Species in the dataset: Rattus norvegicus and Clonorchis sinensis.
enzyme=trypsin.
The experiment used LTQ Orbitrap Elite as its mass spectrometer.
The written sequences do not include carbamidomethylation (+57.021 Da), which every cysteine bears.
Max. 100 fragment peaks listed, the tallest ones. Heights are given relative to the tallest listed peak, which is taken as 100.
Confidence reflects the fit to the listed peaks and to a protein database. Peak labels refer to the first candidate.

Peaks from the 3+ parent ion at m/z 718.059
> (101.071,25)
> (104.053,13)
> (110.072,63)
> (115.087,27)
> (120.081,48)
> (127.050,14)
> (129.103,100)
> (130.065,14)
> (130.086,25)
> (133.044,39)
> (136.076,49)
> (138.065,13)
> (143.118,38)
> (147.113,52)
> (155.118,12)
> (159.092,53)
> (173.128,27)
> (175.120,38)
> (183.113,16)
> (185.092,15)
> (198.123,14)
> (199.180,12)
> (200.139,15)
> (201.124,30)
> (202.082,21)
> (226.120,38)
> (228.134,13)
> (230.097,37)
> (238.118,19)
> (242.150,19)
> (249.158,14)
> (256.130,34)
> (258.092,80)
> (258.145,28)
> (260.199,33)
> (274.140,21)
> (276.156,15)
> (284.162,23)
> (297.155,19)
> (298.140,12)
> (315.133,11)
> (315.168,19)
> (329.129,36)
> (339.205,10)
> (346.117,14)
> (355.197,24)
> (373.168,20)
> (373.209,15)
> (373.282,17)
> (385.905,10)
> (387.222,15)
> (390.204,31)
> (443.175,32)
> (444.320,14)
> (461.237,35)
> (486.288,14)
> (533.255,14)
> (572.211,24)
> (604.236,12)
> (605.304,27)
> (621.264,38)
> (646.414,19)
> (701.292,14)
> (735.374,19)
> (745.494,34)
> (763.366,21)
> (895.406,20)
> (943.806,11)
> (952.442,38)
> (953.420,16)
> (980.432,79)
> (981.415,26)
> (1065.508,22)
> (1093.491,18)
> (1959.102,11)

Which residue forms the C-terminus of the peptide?
Lysine (K).

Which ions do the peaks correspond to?
mz,ion
147.113,y1
260.199,y2
373.282,y3
444.320,y4
646.414,y6
745.494,y7
605.304,b5
763.366,b7
980.432,b9
129.103,y1-H2O
130.086,y1-NH3
249.158,a2
256.130,int(TTA-H2O)
274.140,int(TTA)
297.155,int(INS-H2O)
315.168,int(INS)
373.209,int(VTTA)
387.222,int(TTAI)
133.044,imm. C(cam)
136.076,imm. Y

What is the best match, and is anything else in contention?
IYRGDGTCGINSIVTTAIIK - near certain, 99%